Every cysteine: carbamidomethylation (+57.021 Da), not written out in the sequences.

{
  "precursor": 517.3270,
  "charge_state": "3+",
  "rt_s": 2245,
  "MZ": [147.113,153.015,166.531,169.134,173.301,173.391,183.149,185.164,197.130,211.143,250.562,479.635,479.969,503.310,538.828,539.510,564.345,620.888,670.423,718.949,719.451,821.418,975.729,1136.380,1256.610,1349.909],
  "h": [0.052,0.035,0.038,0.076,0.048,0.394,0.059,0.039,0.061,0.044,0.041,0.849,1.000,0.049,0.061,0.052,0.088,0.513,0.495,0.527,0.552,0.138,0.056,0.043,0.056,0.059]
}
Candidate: LPVIDRTPLIALTK
Probability correct: 90%
Mods: none
Formula: C72H128N18O19
Calculated monoisotopic mass: 1548.9603 Da
Intensity explained: 78%
Cleavages seen: 6 of 13
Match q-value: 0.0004
Source protein: Acetyltransferase Pat (FEAC_21050, A0A0D8FS62)
Location: 779-792
Order taken from the database: D5-L9, I10-T13
Fragment matches: y1 at 147.113, a2 at 183.149, b2 at 211.143, y13^3 at 479.635, y13^3 iso1 at 479.969, b9^2 at 503.310, y10^2 at 564.345, y11^2 at 620.888, y12^2 at 670.423, y13^2 at 718.949, y13^2 iso1 at 719.451

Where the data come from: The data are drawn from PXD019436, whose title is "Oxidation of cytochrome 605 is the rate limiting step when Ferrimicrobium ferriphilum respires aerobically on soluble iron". The sample was sourced from Ferrimicrobium acidiphilum DSM 19497. Sample details: run type: fraction series; strain: DSM 19497; material: cells; fraction: basic reverse phase fraction 04. The enzyme used for digestion was trypsin. Acquired on Orbitrap Fusion with HCD.